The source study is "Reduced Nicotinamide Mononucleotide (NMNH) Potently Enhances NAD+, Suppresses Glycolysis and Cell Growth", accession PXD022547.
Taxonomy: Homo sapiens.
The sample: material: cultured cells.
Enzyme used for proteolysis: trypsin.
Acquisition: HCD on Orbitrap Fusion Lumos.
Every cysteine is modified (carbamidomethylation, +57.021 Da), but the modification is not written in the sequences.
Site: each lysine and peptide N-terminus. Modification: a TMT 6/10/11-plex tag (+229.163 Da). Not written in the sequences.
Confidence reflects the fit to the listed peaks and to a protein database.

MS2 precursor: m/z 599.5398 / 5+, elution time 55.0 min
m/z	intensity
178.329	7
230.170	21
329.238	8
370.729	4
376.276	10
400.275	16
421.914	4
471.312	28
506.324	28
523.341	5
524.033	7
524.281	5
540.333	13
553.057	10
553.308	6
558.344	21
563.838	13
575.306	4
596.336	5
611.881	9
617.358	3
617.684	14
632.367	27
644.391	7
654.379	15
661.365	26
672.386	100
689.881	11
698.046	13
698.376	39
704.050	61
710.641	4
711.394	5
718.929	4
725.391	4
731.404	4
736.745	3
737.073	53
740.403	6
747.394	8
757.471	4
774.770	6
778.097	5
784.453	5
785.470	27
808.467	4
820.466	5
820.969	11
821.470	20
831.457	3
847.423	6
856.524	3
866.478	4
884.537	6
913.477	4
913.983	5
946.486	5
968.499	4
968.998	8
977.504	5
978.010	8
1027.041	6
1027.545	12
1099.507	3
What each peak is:
  230.170 tag ion
  329.238 b(1)
  376.276 y(1)
  400.275 b(2)
  421.914 y(6) 3+
  471.312 b(3)
  506.324 y(4) 2+
  523.341 y(2)
  540.333 b(4)-H2O
  558.344 b(4)
  563.838 y(5) 2+
  617.684 y(9) 3+
  632.367 y(6) 2+
  644.391 a(5)
  654.379 y(3)
  661.365 y(10) 3+
  672.386 b(5)
  689.881 y(7) 2+
  704.050 y(11) 3+
  737.073 y(12) 3+
  747.394 y(8) 2+
  757.471 a(6)
  774.770 y(13) 3+
  785.470 b(6)
  808.467 b(11) 2+
  884.537 b(7)
Possible sequences:
1. VAASNIVQMKDDHDKMFK: confident
Modifications: only the fixed ones
Elemental formula: C121[13C]16H225N29[15N]4O36S2
Precursor mass error: -0.8 ppm
Bond coverage: 17 of 17
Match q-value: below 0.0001
Source protein: Proteasome subunit beta type-2 (PSMB2, P49721)
Protein positions: 20-37
Species: Homo sapiens
Neutral mass: 2992.663 Da
Stretches of unproven order: none